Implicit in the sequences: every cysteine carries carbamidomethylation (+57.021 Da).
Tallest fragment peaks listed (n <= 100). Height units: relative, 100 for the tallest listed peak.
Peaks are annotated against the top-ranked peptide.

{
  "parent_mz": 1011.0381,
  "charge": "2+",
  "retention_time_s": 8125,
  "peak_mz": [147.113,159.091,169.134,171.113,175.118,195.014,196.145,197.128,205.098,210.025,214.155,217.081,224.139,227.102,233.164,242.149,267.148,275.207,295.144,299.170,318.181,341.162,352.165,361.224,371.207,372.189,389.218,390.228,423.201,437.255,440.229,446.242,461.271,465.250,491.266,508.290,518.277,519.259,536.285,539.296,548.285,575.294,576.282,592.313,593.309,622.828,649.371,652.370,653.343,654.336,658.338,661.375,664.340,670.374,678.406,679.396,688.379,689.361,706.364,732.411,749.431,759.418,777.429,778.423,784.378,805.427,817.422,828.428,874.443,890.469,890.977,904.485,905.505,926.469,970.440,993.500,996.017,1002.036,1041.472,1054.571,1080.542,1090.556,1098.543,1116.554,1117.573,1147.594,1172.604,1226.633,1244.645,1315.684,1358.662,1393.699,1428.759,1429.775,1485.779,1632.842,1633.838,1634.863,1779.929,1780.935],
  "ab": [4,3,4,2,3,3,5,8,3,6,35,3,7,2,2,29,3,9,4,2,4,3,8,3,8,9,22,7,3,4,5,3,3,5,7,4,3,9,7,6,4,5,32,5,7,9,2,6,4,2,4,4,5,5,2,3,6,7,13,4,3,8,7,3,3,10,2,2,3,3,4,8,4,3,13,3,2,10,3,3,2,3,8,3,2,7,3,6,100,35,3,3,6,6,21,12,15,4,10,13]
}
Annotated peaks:
147.113 y1 +K
275.207 y2 +K
390.228 y3 +D
461.271 y4 +A
592.313 y5 +M
706.364 y6 +N
805.427 y7 +V
904.485 y8 +V
1090.556 y9 +W
1147.594 y10 +G
1244.645 y11 +P
622.828 y11²⁺
1315.684 y12 +A
658.338 y12²⁺
1428.759 y13 +L
1485.779 y14 +G
1632.842 y15 +F
1779.929 y16 +F
890.469 y16²⁺
242.149 b2 +QI
389.218 b3 +F
536.285 b4 +F
593.309 b5 +G
777.429 b7 +LA
1117.573 b10 +PGW
1429.775 b13 +VVN
1226.633 y11-H2O
224.139 b2-H2O
371.207 b3-H2O
372.189 b3-NH3
518.277 b4-H2O
519.259 b4-NH3
575.294 b5-H2O
576.282 b5-NH3
688.379 b6-H2O
689.361 b6-NH3
759.418 b7-H2O
214.155 a2
361.224 a3
508.290 a4
749.431 a7
1002.036 precursor-H2O²⁺
171.113 internal-GL
205.098 internal-FG
267.148 internal-FF-CO
295.144 internal-FF
318.181 internal-FGL
341.162 internal-PGW
352.165 internal-FFG
440.229 internal-PGWV
465.250 internal-IFFG
539.296 internal-PGWVV
653.343 internal-PGWVVN
159.091 immonium W
890.977 y16²⁺ 13C
1633.838 y15 13C
1780.935 y16 13C
Match: QIFFGLAPGWVVNMADKK - 0.99
Molecular formula: C96H145N23O23S
Calculated mass: 2020.0604 Da
Mass error: +0.6 ppm
Matched intensity: 78%
Order not shown by the fragments: Q1-I2

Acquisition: Organisms in this study: Homo sapiens and Mus musculus. The sample was digested using trypsin. Instrument = Q Exactive.